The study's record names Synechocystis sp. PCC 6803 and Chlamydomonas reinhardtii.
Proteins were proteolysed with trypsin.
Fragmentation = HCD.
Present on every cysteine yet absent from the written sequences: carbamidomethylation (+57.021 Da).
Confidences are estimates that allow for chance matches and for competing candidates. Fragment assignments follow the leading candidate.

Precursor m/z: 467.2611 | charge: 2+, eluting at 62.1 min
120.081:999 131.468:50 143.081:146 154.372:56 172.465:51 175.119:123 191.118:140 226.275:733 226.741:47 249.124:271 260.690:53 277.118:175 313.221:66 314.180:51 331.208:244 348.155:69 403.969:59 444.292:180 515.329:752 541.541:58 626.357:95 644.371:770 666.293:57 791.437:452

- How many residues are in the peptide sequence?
  Peptide length = 9 residues.

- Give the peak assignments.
  y1	175.119
y3	331.208
y4	444.292
y5	515.329
y6	644.371
y7	791.437
b2	143.081
y3-NH3	314.180
y6-H2O	626.357
int(FE-CO)	249.124
int(FE)	277.118
int(AFE)	348.155
imm. F	120.081

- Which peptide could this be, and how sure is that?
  {"AAFEALGVR": "high, 99%"}

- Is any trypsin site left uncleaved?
  None present.

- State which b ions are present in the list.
  b2.

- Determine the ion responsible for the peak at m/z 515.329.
  At m/z 515.329 the ion is y5, which denotes the last 5 residues (ALGVR), charge 1+.